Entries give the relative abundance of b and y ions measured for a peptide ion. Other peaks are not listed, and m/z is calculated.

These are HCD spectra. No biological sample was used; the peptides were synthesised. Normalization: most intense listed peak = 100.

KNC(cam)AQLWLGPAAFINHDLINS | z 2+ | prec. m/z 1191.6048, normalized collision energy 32
243.145 7 b2
602.271 10 b5
698.347 59 y6
715.356 50 b6
812.390 30 y7
901.435 48 b7
911.464 9 b16++
968.978 100 b17++
1014.519 81 b8
1025.520 59 b18++
1071.540 28 b9
1072.542 30 y9
1082.062 23 b19++
1311.669 30 y12
1368.691 52 y13
1481.775 9 y14

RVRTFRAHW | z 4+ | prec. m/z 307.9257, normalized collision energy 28
205.097 14 y1
206.643 6 b3++
256.177 4 b2
272.837 19 b6+++
273.142 1 y6+++
296.516 8 b7+++
330.701 3 b5++
342.202 100 b8+++
358.198 1 y8+++
358.685 3 y5++
408.751 9 b6++
409.209 1 y6++
444.270 61 b7++
512.799 1 b8++
660.394 1 b5

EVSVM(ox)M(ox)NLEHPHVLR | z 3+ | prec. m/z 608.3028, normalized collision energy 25
175.119 5 y1
229.118 17 b2
288.203 3 y2
311.195 3 y5++
316.150 4 b3
379.725 5 y6++
387.271 1 y3
444.246 4 y7++
500.788 9 y8++
557.809 11 y9++
621.383 12 y5
631.327 40 y10++
704.845 99 y11++
754.379 18 y12++
758.442 4 y6
797.895 100 y13++
847.429 2 y14++

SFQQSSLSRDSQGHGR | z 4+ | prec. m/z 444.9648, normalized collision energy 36
175.119 33 y1
185.103 5 y3++
232.140 21 y2
235.108 6 b2
369.199 9 y3
400.534 4 y11+++
426.221 38 y4
429.545 6 y12+++
491.225 6 b4
500.239 81 y9++
556.781 44 y10++
600.297 79 y11++
641.311 17 y6
643.813 100 y12++
707.843 22 y13++
756.338 15 y7

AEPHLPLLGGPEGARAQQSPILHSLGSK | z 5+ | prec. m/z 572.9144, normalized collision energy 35
147.113 36 y1
201.087 42 b2
234.145 9 y2
291.166 26 y3
298.140 8 b3
314.674 22 y6++
323.171 13 b6++
371.216 20 y7++
379.713 9 b7++
404.250 19 y4
435.199 40 b4
476.285 63 y9++
491.282 65 y5
493.277 6 b10++
519.801 12 y10++
548.283 100 b5
550.641 43 y16+++
593.655 25 y17+++
608.323 7 b18+++
626.006 74 y18+++
628.341 73 y6
645.013 27 y19+++
645.336 47 b6
664.020 22 y20+++
741.425 53 y7
758.420 100 b7
825.458 51 y16++
854.509 16 y8
889.979 20 y17++
938.505 9 y18++
951.562 63 y9
967.016 10 y19++
985.547 14 b10
995.527 21 y20++
1038.594 12 y10
1052.069 11 y21++

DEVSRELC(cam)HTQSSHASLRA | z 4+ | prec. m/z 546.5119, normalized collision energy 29
245.077 48 b2
327.688 13 y6++
344.145 4 b3
398.871 6 y11+++
446.272 32 y4
452.214 6 y12+++
478.749 4 y9++
489.909 7 y13+++
495.221 6 b8++
517.309 53 y5
529.273 47 y10++
556.246 22 b14+++
563.751 8 b9++
579.925 6 b15+++
597.802 21 y11++
613.967 60 y16+++
646.990 100 y17+++
677.818 10 y12++
716.321 11 b6
721.820 7 b12++
741.400 6 y7
765.336 10 b13++
828.432 7 y8
829.405 10 b7
956.491 5 y9
989.436 6 b8

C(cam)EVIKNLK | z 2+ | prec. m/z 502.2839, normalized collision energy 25
147.113 29 y1
260.197 5 y2
290.081 83 b2
357.747 9 y6++
374.240 18 y3
389.149 48 b3
422.269 3 y7++
615.419 80 y5
714.487 100 y6
744.371 10 b6
843.530 11 y7
857.455 25 b7

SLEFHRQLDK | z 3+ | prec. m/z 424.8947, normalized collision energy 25
147.113 5 y1
201.123 14 b2
262.140 3 y2
330.166 2 b3
330.195 2 y5++
375.224 1 y3
385.701 1 b6++
398.725 8 y6++
449.730 1 b7++
472.259 21 y7++
477.234 1 b4
503.282 1 y4
506.272 1 b8++
536.780 100 y8++
563.786 6 b9++
593.322 12 y9++
614.293 1 b5
659.383 1 y5
770.394 1 b6
796.442 1 y6
943.511 1 y7

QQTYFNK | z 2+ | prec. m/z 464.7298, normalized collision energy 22
147.113 15 y1
257.124 14 b2
261.156 40 y2
336.671 10 y5++
358.172 2 b3
400.701 2 y6++
408.224 95 y3
571.287 61 y4
668.304 1 b5
672.335 100 y5
782.347 3 b6
800.394 6 y6

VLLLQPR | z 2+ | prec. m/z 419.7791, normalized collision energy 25
175.119 1 y1
213.160 54 b2
257.161 1 y4++
272.172 10 y2
313.703 8 y5++
326.244 10 b3
370.245 5 y6++
400.230 18 y3
439.328 1 b4
513.314 41 y4
567.386 1 b5
626.398 100 y5
739.482 12 y6

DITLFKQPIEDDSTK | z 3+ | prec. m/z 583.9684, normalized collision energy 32
147.113 8 y1
229.118 33 b2
248.160 6 y2
330.166 16 b3
335.193 14 y3
423.740 1 b7++
443.250 3 b4
450.219 14 y4
452.717 14 y8++
516.746 1 y9++
565.246 12 y5
580.793 15 y10++
590.318 3 b5
654.328 26 y11++
694.289 45 y6
710.870 8 y12++
718.413 1 b6
761.393 52 y13++
807.373 10 y7
846.472 13 b7
904.426 100 y8
1032.484 12 y9
1160.579 7 y10
1307.648 5 y11

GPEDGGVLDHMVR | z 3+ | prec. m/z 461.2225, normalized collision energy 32
155.081 60 b2
175.119 53 y1
271.647 32 y4++
274.187 19 y2
284.124 12 b3
385.703 38 y6++
399.151 6 b4
405.228 41 y3
435.237 8 y7++
463.747 19 y8++
492.258 41 y9++
542.287 100 y4
549.772 29 y10++
614.293 16 y11++
657.314 85 y5
770.398 85 y6
869.466 12 y7
926.488 7 y8
983.509 14 y9

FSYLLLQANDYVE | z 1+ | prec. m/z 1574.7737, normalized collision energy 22
398.171 3 b3
511.255 13 b4
624.339 38 b5
639.262 2 y5
710.299 6 y6
737.423 61 b6
838.358 77 y7
865.482 77 b7
936.519 84 b8
951.442 43 y8
1050.562 30 b9
1064.526 23 y9
1165.589 60 b10
1177.610 9 y10
1328.652 89 b11
1340.673 8 y11
1427.705 100 y12
1427.721 100 b12

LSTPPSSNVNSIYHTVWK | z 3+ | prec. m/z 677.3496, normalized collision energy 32
147.113 12 y1
201.123 13 b2
302.171 1 b3
333.192 28 y2
335.687 5 y5++
417.219 8 y6++
432.261 9 y3
473.761 2 y7++
517.277 3 y8++
533.308 15 y4
574.298 3 y9++
623.833 1 y10++
670.367 20 y5
680.854 2 y11++
724.370 6 y12++
749.370 1 b14++
767.886 13 y13++
784.384 4 b8
816.412 74 y14++
833.430 35 y6
864.939 100 y15++
883.452 1 b9
915.463 4 y16++
946.515 6 y7
1033.547 10 y8
1147.589 13 y9
1246.658 2 y10
1360.674 3 b13
1360.701 3 y11
1447.733 3 y12
1534.765 3 y13
1631.818 4 y14